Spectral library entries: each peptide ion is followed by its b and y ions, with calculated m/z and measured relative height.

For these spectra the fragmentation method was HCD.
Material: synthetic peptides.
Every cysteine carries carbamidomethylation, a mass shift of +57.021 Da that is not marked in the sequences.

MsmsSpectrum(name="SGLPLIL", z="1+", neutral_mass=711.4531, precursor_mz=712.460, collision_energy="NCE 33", masses=[455.323,468.282,355.198,245.186,581.366,258.145,358.270], heights=[100,97,60,41,27,16,5], ann=["y4","b5","b4","y2","b6","b3","y3"])

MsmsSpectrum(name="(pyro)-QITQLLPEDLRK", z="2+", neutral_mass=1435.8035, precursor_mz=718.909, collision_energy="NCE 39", masses=[757.420,416.298,326.171,454.230,870.504,983.588,567.314,225.123,531.325,379.214,303.214,660.367,147.113,1111.647,435.756], heights=[100,75,48,48,30,14,13,10,10,8,4,4,2,2,1], ann=["y6","y3","b3","b4","y7","y8","b5","b2","y4","y6^2","y2","y5","y1","y9","y7^2"])

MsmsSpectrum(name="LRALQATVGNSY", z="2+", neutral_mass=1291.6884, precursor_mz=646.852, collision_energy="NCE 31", masses=[853.525,269.113,182.081,754.457,910.547,1024.590,582.372,653.409,556.315,454.314,377.732,1111.622,539.246,440.178,383.156,270.192,455.777,640.294,327.208,341.230,427.266,512.799,839.389], heights=[100,78,64,64,55,55,42,38,33,19,15,13,8,7,6,5,4,4,3,3,3,3,1], ann=["b8","y2","y1","b7","b9","b10","b5","b6","b11^2","b4","b7^2","b11","y5","y4","y3","b2","b9^2","y6","b6^2","b3","b8^2","b10^2","y8"])

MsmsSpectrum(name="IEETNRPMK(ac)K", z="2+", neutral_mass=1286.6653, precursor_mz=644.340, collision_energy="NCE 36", masses=[1045.546,1174.589,243.134,916.503,587.798,317.218,523.277,147.113,815.456,545.312,458.755,743.368,971.461,1141.567,701.413,372.177,448.259], heights=[100,64,58,57,44,37,28,22,22,21,15,13,12,12,8,6,3], ann=["y8","y9","b2","y7","y9^2","y2","y8^2","y1","y6","y4","y7^2","b6","b8","b9","y5","b3","y3"])

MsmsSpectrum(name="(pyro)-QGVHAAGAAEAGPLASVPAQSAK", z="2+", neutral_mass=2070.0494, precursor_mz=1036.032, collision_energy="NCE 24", masses=[601.330,1470.734,946.438,1125.626,547.262,476.225,875.401,675.321,1003.459,405.188,746.358,787.431,1196.663,1068.605,1396.743,902.471,1284.633,1524.802,604.284,700.399,858.468,1325.706,1595.839,305.182,1213.596,1371.665,1666.876,218.150,433.241,1467.780,147.113,504.278,642.820,1766.882,550.760,1638.823,686.336,833.942,952.005], heights=[100,33,30,29,26,25,25,24,19,18,18,18,18,16,13,12,12,12,11,10,10,10,10,9,7,6,5,4,4,4,3,3,3,3,2,2,1,1,1], ann=["y6","b17","b11","y12","b6","b5","b10","b8","b12","b4","b9","y8","y13","y11","y15","y20^2","b15","y17","b7","y7","y9","y14","y18","y3","b14","b16","y19","y2","y4","y16","y1","y5","b15^2","b20","b13^2","b19","b16^2","y19^2","y21^2"])

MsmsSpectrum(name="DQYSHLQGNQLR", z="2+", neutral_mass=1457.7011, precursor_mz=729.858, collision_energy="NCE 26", masses=[244.093,715.385,587.326,608.315,483.267,828.469,526.783,672.344,631.247,744.331,965.528,1052.560,175.119,407.156,872.390,1215.623,288.203,416.262,494.188,530.305], heights=[100,95,71,71,67,62,57,48,33,33,33,33,29,24,14,14,10,10,10,10], ann=["b2","y6","y5","y10^2","y8^2","y7","y9^2","y11^2","b5","b6","y8","y9","y1","b3","b7","y10","y2","y3","b4","y4"])

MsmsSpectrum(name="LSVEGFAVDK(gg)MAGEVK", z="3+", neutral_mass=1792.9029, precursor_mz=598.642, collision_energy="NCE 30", masses=[991.488,201.123,840.917,683.345,797.401,747.867,1090.556,503.282,1161.593,634.323,432.245,246.181,147.113,876.461,581.300,654.834,496.247,545.782,1365.683,438.734,429.234,704.361,1494.726,300.192], heights=[100,91,72,68,63,58,58,57,55,53,46,44,35,30,26,23,19,17,17,10,6,6,5,4], ann=["y8","b2","y15^2","y12^2","y14^2","y13^2","y9","y5","y10","y6","y4","y2","y1","y7","y10^2","y11^2","y8^2","y9^2","y12","y7^2","b4","b7","y13","b3"])

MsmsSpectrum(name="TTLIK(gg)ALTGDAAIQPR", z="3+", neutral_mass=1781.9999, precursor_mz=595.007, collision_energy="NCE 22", masses=[790.960,734.418,677.875,513.314,584.352,203.103,827.437,400.230,655.389,272.172,928.485,770.416,855.530,316.187,464.746,429.271,742.446,600.335,564.817,635.854,478.792,671.409,841.483,257.161,428.269,692.396,956.578,1270.700,521.288,1112.606,328.198,556.807,756.425,1041.569,1128.626,292.679,385.711,1199.663,175.119,414.222,1383.784], heights=[100,65,61,45,43,36,34,27,22,21,20,15,15,14,14,13,13,12,11,11,10,10,6,5,5,5,5,5,4,4,3,3,3,3,3,2,2,2,1,1,1], ann=["y14^2","y13^2","y12^2","y4","y5","b2","y8","y3","y6","y2","y9","y7","b7","b3","y9^2","b4","b6","b11^2","b10^2","b12^2","b8^2","b5","y15^2","y4^2","b7^2","b13^2","b8","b12","y10^2","y11","y6^2","y11^2","b14^2","y10","b10","y5^2","y7^2","b11","y1","y8^2","b13"])

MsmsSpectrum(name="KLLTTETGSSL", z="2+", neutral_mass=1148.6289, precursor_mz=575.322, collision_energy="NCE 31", masses=[219.134,132.102,931.509,1018.542,844.477,355.270,686.408,787.456,456.318,464.235,242.186,363.187,306.166,422.742,795.373,394.232,466.258], heights=[100,71,47,35,29,28,25,19,14,10,8,8,7,5,4,3,3], ann=["y2","y1","b9","b10","b8","b3","b6","b7","b4","y5","b2","y4","y3","b8^2","y8","b7^2","b9^2"])

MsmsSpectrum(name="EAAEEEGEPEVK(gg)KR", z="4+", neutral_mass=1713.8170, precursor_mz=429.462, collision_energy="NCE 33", masses=[435.761,644.420,201.087,545.352,870.516,528.793,773.463,175.119,272.124,322.714,401.167,290.843,387.235,530.209,593.315,273.180,500.283], heights=[100,28,19,18,17,16,16,6,6,6,6,5,5,4,3,1,1], ann=["y6^2","y4","b2","y3","y6","y8^2","y5","y1","b3","y4^2","b4","y6^3","y5^2","b5","y9^2","y3^2","y7^2"])

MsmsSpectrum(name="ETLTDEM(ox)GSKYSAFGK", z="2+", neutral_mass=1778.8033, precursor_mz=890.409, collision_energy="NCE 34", masses=[204.134,351.203,944.484,231.098,509.272,672.335,147.113,422.240,887.462,1091.519,1220.562,800.430,1335.589,718.822,775.364,1436.636,610.784,344.182,668.298,445.229,546.263,560.256,1549.720], heights=[100,73,52,48,44,41,28,26,17,17,17,16,16,15,12,12,10,9,9,8,4,4,4], ann=["y2","y3","y9","b2","y5","y6","y1","y4","y8","y10","y11","y7","y12","y13^2","y14^2","y13","y11^2","b3","y12^2","b4","y10^2","b5","y14"])